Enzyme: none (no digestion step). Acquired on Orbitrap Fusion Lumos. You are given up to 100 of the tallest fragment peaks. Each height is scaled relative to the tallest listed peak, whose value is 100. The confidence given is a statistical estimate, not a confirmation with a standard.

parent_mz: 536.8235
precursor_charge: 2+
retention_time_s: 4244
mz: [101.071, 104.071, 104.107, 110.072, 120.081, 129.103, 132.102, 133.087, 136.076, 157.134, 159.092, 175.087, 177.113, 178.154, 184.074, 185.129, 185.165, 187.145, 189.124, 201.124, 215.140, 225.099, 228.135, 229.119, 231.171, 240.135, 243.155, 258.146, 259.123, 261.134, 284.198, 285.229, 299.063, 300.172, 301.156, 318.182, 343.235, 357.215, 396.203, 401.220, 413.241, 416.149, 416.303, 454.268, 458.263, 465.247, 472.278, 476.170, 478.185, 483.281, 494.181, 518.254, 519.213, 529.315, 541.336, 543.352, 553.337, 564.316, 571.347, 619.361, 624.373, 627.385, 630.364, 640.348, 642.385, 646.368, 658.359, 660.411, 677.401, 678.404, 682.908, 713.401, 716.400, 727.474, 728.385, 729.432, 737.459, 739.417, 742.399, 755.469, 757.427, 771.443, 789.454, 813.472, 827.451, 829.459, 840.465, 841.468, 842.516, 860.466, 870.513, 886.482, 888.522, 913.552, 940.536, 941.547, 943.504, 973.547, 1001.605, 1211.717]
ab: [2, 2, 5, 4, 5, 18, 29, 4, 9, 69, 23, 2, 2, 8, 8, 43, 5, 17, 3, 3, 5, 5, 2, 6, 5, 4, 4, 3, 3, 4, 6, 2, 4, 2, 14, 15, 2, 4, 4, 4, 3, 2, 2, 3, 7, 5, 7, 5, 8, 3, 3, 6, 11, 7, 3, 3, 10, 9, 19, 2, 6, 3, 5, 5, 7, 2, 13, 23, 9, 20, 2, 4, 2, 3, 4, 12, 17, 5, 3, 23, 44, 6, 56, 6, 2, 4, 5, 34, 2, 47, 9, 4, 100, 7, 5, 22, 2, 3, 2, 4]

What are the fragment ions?
132.102: y1, 157.134: a2, 159.092: W immonium, 185.129: b2, 201.124: internal VE-CO, 229.119: internal VE, 240.135: internal EK-H2O, 258.146: internal EK, 284.198: b3, 300.172: y2-H2O, 318.182: y2, 343.235: internal KTL, 357.215: internal VEK, 401.220: internal TLW, 413.241: b4, 458.263: internal VEKT, 472.278: internal EKTL, 529.315: internal KTLW, 541.336: b5, 624.373: b6-H2O, 642.385: b6, 660.411: y5, 727.474: a7, 737.459: b7-H2O, 755.469: b7, 771.443: y6-H2O, 789.454: y6, 870.513: y7-H2O, 888.522: y7, 913.552: a8, 941.547: b8, 1001.605: y8

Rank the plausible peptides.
{"ALVEKTLWL": "99%"}
Likely co-fragmented peptide: TLSERLWGL, charge 2, m/z 537.80; its peaks: 189.124: y2, 215.140: b2, 860.466: y7, 886.482: b7, 943.504: b8, 973.547: y8